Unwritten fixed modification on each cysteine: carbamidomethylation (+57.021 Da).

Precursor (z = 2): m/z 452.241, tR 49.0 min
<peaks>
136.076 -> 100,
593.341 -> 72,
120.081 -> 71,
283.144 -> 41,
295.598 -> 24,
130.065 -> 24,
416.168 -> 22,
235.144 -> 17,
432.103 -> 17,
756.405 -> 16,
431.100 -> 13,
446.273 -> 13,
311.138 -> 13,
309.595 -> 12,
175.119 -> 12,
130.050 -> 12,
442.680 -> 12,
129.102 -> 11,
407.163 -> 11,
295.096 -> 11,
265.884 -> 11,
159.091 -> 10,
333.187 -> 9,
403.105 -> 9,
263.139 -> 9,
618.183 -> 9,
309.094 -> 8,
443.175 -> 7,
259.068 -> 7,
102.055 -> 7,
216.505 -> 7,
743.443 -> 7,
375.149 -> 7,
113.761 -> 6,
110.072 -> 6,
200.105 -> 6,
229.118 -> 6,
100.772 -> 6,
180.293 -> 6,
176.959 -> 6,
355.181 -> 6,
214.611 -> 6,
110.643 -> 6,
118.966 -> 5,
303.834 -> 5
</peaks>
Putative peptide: FYFLTGR
Chance of being right: 99%
Alternative assignments: none in contention
PTMs: none; Organism: Mycobacterium tuberculosis
Assigned peaks:
<peaks>
136.076 -> 100 [imm Y],
593.341 -> 72 [y5],
120.081 -> 71 [imm F],
283.144 -> 41 [a2],
295.598 -> 24 [?],
130.065 -> 24 [?],
416.168 -> 22 [?],
235.144 -> 17 [?],
432.103 -> 17 [?],
756.405 -> 16 [y6],
431.100 -> 13 [?],
446.273 -> 13 [y4],
311.138 -> 13 [b2],
309.595 -> 12 [?],
175.119 -> 12 [y1],
130.050 -> 12 [?],
442.680 -> 12 [?],
129.102 -> 11 [?],
407.163 -> 11 [?],
295.096 -> 11 [?],
265.884 -> 11 [?],
159.091 -> 10 [?],
333.187 -> 9 [y3],
403.105 -> 9 [?],
263.139 -> 9 [?],
618.183 -> 9 [?],
309.094 -> 8 [?],
443.175 -> 7 [?],
259.068 -> 7 [?],
102.055 -> 7 [?],
216.505 -> 7 [?],
743.443 -> 7 [?],
375.149 -> 7 [?],
113.761 -> 6 [?],
110.072 -> 6 [?],
200.105 -> 6 [?],
229.118 -> 6 [?],
100.772 -> 6 [?],
180.293 -> 6 [?],
176.959 -> 6 [?],
355.181 -> 6 [?],
214.611 -> 6 [?],
110.643 -> 6 [?],
118.966 -> 5 [?],
303.834 -> 5 [?]
</peaks>

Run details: The study's record names Homo sapiens and Mycobacterium tuberculosis H37Rv. Conditions of this sample: material: exhaled breath condensate; extract: total protein, trypsin digest. Proteins were digested with trypsin. Instrument for these spectra: Q Exactive HF-X.